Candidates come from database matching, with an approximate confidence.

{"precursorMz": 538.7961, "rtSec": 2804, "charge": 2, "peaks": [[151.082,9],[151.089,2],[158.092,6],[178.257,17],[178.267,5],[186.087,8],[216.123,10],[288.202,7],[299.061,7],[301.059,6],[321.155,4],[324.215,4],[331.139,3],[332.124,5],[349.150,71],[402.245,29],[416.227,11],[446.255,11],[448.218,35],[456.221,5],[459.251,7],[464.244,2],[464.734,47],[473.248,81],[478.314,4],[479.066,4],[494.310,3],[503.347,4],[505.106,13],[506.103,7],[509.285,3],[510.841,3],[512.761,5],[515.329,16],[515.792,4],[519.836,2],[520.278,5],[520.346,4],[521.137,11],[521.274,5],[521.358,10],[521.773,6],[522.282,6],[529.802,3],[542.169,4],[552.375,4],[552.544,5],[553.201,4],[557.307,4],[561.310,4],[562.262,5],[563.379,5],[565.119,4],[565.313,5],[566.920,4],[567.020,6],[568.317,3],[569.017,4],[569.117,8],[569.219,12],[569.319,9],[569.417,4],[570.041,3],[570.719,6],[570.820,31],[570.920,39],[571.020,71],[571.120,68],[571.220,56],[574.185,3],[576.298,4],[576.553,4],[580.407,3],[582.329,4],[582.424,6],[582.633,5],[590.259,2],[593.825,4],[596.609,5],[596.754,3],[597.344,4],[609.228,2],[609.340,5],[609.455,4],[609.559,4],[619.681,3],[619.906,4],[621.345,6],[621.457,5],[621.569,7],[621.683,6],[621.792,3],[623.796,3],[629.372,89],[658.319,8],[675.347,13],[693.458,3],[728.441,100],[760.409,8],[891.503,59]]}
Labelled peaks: 728.441 [y6], 629.372 [y5], 473.248 [b8^2+], 349.150 [b3], 891.503 [y7], 464.734 [b8-NH3^2+], 448.218 [b4], 402.245 [y3], 515.329 [y4], 675.347 [b6], 446.255 [y7^2+], 658.319 [b6-NH3], 186.087 [b2], 288.202 [y2], 158.092 [a2], 562.262 [b5], 332.124 [b3-NH3], 321.155 [a3], 331.139 [b3-H2O], 464.244 [b8-H2O^2+]
Match: NAYVNINRI (99%)
Elemental formula: C47H77N15O14 | Monoisotopic mass: 1075.5774 Da | Backbone bonds with an ion: 7 of 8 | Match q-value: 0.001

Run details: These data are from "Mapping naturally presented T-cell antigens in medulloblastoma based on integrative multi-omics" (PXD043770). Sample from Homo sapiens. Recorded for this sample: material: brain tumor tissue; clinical group: medulloblastoma; extract: HLA class I immunoprecipitation (W6/32). The experiment did not involve protease digestion of the sample. Fragmentation by CID; spectra measured on Orbitrap Fusion Lumos.